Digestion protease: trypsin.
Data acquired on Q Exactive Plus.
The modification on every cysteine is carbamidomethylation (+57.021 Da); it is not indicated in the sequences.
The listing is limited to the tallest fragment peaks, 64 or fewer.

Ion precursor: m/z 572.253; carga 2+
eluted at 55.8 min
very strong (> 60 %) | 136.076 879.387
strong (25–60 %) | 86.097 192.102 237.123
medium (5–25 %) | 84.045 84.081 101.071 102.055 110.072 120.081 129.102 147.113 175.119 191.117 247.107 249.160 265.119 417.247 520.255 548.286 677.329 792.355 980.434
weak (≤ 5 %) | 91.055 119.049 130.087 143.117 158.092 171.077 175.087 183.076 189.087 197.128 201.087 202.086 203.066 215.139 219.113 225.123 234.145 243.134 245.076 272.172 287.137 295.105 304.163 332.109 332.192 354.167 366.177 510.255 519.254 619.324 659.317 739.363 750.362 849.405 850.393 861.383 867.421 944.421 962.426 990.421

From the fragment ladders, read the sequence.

With m/z 572.253 and charge 2+, the precursor has a neutral mass of 1142.491 Da.

y ions in order from the C-terminus, measured from water plus a proton (19.018):
y1 175.119: +156.101 = R
y2 304.163: +129.044 = E
y3 417.247: +113.084 = L/I
y4 548.286: +131.039 = M
y5 677.329: +129.043 = E
y6 792.355: +115.026 = D
y7 879.387: +87.032 = S
y8 980.434: +101.047 = T
Last y ion to MH+: 163.06 = Y

The peptide YTSDEMLER is the match, with a theoretical mass of 1142.491 Da. The masses do not tell L from I, so that choice is not read from the ladders.

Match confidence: almost certain, 99%
Explained peaks:
immonium E-H2O	84.045
immonium L/I	86.097
immonium E	102.055
immonium Y	136.076
y1-NH3+	158.092
internal TS-H2O	171.077
y1+	175.119
internal TS	189.087
internal SD	203.066
internal LE-CO	215.139
internal LE-H2O	225.123
a2+	237.123
internal LE	243.134
internal DE	245.076
b2-H2O+	247.107
b2+	265.119
y2-NH3+	287.137
y2+	304.163
internal SDE	332.109
y3+	417.247
y4+	548.286
y5-H2O+	659.317
y5+	677.329
y6+	792.355
y7-H2O+	861.383
y7+	879.387
y8-H2O+	962.426
y8+	980.434